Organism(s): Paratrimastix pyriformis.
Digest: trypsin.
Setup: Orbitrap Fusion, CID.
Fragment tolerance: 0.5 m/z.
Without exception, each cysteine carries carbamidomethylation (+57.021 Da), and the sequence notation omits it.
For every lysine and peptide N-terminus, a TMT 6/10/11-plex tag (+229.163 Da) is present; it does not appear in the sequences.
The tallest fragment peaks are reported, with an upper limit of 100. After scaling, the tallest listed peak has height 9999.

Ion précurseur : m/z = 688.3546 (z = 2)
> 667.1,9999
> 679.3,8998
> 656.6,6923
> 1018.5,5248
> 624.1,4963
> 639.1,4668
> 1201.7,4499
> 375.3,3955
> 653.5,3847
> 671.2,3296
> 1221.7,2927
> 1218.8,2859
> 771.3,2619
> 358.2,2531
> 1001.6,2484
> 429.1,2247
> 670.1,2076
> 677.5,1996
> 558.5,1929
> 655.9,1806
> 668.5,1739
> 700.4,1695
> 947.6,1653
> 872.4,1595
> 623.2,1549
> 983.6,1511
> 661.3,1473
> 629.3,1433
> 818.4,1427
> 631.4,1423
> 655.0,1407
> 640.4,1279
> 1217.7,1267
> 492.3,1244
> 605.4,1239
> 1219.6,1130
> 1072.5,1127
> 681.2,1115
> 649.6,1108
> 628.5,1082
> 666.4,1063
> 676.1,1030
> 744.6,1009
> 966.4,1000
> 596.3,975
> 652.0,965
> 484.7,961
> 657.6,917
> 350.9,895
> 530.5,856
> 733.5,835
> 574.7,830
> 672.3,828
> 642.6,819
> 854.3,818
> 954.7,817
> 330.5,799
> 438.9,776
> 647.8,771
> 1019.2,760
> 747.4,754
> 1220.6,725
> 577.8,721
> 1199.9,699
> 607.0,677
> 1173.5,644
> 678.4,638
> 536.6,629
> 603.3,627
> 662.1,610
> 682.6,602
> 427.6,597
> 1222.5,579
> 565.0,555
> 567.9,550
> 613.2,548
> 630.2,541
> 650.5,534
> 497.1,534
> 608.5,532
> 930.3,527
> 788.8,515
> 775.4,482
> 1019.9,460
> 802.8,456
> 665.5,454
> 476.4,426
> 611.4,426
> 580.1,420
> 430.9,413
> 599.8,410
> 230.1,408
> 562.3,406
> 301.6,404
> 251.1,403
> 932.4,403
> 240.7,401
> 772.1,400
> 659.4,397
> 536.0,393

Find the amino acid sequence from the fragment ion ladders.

Neutral mass 1374.695 Da (precursor m/z 688.3546, 2+).

y fragments, read from the C-terminus, starting with one water and one proton (19.018):
y? 375.3: +356.3 = residues not identified by this step
y? 605.4: +230.1 = tentatively D + D, or E + T, or M + V, order unknown
y? 747.4: +142.0 = a gap consistent with A + A
y? 818.4: +71.0 = A
y? 947.6: +129.2 = E
y? 1018.5: +70.9 = A
Mass difference, last y ion to MH+: 357.2 = Q with the terminal +229.16

The b ions, taken from the N-terminus, build up from a proton (1.007):
b1 358.2: +357.2 = Q with the terminal +229.16
b2 429.1: +70.9 = A
b3 558.5: +129.4 = E
b4 629.3: +70.8 = A
b5 700.4: +71.1 = A
b6 771.3: +70.9 = A
b7 872.4: +101.1 = T
b8 1001.6: +129.2 = E
b9 1072.5: +70.9 = A
b10 1201.7: +129.2 = E
Step from the final b ion to the whole peptide (MH+ - H2O): 156.0 = R

The match is QAEAAATEAER (calculated mass 1374.694 Da).

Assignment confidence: 0.99
Annotated peaks: 358.2 -> b1 | 375.3 -> y3 | 429.1 -> b2 | 530.5 -> a3 | 558.5 -> b3 | 605.4 -> y5 | 611.4 -> b4-H2O | 629.3 -> b4 | 630.2 -> b4 isotope | 659.4 -> y6-NH3 | 679.3 -> parent-H2O 2+ | 700.4 -> b5 | 747.4 -> y7 | 771.3 -> b6 | 772.1 -> b6 isotope | 818.4 -> y8 | 872.4 -> b7 | 947.6 -> y9 | 983.6 -> b8-H2O | 1001.6 -> b8 | 1018.5 -> y10 | 1072.5 -> b9 | 1201.7 -> b10